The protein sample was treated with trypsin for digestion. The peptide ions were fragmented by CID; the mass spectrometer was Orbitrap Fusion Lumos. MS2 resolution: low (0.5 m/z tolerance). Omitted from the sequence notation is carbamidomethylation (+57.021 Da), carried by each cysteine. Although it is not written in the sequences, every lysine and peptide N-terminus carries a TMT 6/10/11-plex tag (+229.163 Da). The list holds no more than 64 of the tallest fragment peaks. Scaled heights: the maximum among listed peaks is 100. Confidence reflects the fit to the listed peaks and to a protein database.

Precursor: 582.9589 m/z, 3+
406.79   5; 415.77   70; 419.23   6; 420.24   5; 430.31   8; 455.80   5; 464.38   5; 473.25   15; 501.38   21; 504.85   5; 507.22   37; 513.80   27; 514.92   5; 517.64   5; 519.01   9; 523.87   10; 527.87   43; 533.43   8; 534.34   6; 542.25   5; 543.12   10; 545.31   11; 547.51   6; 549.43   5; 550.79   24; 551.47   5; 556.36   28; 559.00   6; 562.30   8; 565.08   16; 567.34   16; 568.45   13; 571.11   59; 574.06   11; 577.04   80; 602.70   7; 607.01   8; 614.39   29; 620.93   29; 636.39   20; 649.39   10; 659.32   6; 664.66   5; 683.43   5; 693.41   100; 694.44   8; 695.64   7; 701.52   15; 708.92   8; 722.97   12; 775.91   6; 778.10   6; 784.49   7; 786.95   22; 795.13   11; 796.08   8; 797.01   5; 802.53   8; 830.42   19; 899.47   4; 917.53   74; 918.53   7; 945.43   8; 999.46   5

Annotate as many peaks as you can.
y4 = 507.22; y5 +E = 636.39; y6 +G = 693.41; y7 +H = 830.42; y7 2+ = 415.77; y8 +D = 945.43; y8 2+ = 473.25; y9 2+ +T = 523.87; y10 2+ +S = 567.34; y12 2+ +AL = 659.32; b2 +AE = 430.31; b3 +A = 501.38; b4 +L = 614.39; b5 +S = 701.52; b6 +T = 802.53; b7 +D = 917.53; b8 2+ +H = 527.87; b9 2+ +G = 556.36; b10 2+ +E = 620.93; b11 2+ +G = 649.39; b12 2+ +F = 722.97; b13 2+ +Q = 786.95; b5-H2O = 683.43; b6-H2O = 784.49; b8-H2O 2+ = 519.01; precursor-H2O 3+ = 577.04; y6 isotope = 694.44; b7 isotope = 918.53

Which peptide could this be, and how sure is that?
AEALSTDHGEGFQR
Estimated probability: 99%
Next best: -

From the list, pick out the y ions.
y4, y5, y6, y7, y8, y9, y10 and y12.

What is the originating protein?
Sialidase-3 (NEU3, Q9UQ49), residues 252 to 265.